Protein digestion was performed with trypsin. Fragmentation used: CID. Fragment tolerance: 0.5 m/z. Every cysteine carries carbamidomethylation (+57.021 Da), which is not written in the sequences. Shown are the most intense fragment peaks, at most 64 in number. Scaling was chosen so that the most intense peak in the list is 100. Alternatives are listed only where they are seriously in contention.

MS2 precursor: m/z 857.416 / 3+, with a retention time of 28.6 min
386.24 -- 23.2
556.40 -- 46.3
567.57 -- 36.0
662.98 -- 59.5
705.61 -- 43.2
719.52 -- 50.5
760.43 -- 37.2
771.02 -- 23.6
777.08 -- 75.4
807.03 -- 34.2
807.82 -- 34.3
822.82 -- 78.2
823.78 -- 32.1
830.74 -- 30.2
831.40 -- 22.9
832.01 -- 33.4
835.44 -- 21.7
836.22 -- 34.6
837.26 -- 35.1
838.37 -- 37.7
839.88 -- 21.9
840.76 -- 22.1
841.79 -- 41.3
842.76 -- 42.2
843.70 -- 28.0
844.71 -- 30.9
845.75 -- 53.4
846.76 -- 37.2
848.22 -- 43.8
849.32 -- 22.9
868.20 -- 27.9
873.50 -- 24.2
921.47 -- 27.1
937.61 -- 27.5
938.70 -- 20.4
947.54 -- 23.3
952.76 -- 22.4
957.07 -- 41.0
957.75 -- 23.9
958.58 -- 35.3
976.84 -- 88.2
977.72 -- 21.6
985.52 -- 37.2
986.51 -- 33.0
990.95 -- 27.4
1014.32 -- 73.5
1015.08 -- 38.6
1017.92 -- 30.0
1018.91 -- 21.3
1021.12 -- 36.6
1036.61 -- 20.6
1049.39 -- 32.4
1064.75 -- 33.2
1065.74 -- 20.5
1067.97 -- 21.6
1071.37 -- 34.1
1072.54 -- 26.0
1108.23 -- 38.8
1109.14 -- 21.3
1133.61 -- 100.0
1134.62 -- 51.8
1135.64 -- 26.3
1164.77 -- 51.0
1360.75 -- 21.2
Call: IELSSAQQTDVNLPYITADATGPK and a calcium ion in place of two protons (+37.947 Da), position not fixed by the fragments, 90%
Neutral mass: 2569.226 Da
Fragment matches: 567.57 y11++, 662.98 b12++, 719.52 b13++, 760.43 y8+, 807.03 y15++, 873.50 y9+, 921.47 y17++, 947.54 b17-H2O++, 958.58 b9+, 985.52 y18++, 1021.12 y19++, 1036.61 y10+, 1049.39 b19++, 1064.75 y20++, 1108.23 y21++, 1133.61 y11+, 1134.62 y11+ iso1, 1164.77 y22++, 1360.75 y13+